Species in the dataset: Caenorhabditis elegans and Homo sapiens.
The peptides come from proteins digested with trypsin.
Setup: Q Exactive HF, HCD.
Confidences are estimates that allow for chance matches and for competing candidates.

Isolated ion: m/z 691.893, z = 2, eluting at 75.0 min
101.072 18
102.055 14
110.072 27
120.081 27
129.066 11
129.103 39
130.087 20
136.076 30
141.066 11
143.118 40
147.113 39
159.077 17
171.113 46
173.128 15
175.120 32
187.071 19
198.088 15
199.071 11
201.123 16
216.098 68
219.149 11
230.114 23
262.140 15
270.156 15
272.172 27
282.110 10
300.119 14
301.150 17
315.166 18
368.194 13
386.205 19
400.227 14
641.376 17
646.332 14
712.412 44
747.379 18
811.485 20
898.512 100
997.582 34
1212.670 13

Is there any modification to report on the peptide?
No, there is none to report.

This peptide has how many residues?
Length: 13 residues.

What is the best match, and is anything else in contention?
1. AVSQVSVAQIQPR (prob. 99%)

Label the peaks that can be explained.
101.07 (Imm-Q), 143.12 (a2), 171.11 (b2), 175.12 (y1), 198.09 (int SQ-H2O), 216.10 (int SQ), 272.17 (y2), 315.17 (int VSQ), 368.19 (b4-H2O), 386.21 (b4), 400.23 (y3), 641.38 (y5), 712.41 (y6), 811.49 (y7), 898.51 (y8), 997.58 (y9), 1212.67 (y11)

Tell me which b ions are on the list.
b2 and b4.

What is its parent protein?
PDZ GRASP-type domain-containing protein (CELE_Y42H9AR.1, Q9N3Y1, Caenorhabditis elegans), residues 211 to 223.

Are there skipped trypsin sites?
No missed sites.

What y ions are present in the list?
y1, y2, y3, y5, y6, y7, y8, y9 and y11.